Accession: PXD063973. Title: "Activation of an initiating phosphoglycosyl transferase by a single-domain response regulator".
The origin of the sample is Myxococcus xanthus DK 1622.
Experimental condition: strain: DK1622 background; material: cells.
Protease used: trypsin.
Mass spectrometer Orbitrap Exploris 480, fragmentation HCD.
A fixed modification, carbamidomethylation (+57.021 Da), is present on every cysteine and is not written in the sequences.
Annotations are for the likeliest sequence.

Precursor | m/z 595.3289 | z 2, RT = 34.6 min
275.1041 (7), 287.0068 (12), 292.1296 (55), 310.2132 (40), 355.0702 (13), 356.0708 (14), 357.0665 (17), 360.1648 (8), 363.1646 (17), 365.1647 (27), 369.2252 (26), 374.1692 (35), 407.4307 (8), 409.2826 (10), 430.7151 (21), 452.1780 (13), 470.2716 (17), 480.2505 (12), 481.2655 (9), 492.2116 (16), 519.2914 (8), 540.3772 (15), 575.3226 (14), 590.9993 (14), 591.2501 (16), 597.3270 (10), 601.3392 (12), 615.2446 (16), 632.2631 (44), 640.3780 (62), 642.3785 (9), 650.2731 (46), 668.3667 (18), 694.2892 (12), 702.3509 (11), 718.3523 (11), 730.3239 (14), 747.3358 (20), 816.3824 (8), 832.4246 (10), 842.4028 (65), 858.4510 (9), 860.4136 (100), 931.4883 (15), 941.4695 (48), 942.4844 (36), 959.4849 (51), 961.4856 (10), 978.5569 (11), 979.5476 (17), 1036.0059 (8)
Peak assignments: 275.1041 -> b2-NH3 | 292.1296 -> b2 | 310.2132 -> int PLV | 363.1646 -> b3 | 409.2826 -> int PLVV | 492.2116 -> b4 | 540.3772 -> y5 | 632.2631 -> b6-H2O | 650.2731 -> b6 | 747.3358 -> b7 | 832.4246 -> a8 | 842.4028 -> b8-H2O | 860.4136 -> b8 | 931.4883 -> a9 | 941.4695 -> b9-H2O | 959.4849 -> b9
Candidate: YQAEGTPLVVL
Reliability: 0.99
Mods: none; Molecular formula: C55H88N12O17; Error: +3.5 ppm; Matched intensity: 50%; Backbone bonds with an ion: 7 of 10; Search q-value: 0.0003; Protein: Aconitate hydratase (acnA, Q1DCK3); Peptide ends: one end was not made by the enzyme